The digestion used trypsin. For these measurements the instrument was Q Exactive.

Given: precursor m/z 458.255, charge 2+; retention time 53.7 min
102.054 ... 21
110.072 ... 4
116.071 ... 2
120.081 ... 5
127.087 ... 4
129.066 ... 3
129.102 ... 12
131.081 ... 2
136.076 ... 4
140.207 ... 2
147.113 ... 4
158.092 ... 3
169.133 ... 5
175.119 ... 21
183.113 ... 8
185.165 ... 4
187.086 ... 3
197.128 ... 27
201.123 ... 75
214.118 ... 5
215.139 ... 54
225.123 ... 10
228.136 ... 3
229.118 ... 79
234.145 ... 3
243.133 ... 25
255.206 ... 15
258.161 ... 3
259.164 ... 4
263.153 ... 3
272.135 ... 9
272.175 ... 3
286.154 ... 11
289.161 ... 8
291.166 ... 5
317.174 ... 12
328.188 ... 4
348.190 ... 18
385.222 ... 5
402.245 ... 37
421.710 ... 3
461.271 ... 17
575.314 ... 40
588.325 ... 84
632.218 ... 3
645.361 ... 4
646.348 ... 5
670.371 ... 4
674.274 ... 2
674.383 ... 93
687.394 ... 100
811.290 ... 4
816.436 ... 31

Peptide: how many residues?
7 residues.

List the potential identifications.
VEVWLNR (firm)

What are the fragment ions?
102.054	E immonium
158.092	y1-NH3
175.119	y1
201.123	a2
228.136	int(LN)
229.118	b2
272.135	y2-NH3
286.154	y4-NH3 2+
289.161	y2
328.188	b3
385.222	y3-NH3
402.245	y3
588.325	y4
670.371	y5-NH3
687.394	y5
816.436	y6

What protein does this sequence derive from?
Male fertility factor kl5 (kl-5, Q5LJN5), residues 1747 to 1753 (shared; other genes: 1).